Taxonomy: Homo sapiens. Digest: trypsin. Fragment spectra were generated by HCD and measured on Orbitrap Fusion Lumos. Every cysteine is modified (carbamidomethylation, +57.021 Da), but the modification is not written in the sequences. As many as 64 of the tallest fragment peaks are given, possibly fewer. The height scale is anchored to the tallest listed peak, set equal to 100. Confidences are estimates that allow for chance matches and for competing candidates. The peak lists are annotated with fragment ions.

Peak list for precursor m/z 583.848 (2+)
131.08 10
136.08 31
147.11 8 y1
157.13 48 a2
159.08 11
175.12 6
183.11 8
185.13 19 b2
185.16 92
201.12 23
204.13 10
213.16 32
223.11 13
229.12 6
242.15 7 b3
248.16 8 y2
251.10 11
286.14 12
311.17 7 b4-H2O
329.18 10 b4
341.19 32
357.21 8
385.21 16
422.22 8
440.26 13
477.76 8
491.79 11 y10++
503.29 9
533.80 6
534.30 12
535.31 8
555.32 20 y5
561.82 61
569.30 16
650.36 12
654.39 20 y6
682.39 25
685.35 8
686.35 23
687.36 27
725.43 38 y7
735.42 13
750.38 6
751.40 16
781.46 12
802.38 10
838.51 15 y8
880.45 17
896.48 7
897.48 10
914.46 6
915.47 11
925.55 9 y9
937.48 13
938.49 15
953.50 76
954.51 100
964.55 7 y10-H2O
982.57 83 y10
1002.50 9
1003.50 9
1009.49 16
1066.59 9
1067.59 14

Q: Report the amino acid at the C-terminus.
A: K (lysine).

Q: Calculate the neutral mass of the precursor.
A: 1165.681 Da, from (m/z − 1.00728) × 2.

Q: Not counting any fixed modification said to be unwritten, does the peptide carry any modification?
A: No, there is none to report.

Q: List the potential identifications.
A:
1) AIGSLAVGHLTK	confident

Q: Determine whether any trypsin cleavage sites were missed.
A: None were missed.

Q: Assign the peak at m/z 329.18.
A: The ion b4 accounts for m/z 329.18: the first 4 residues (AIGS), charge 1+.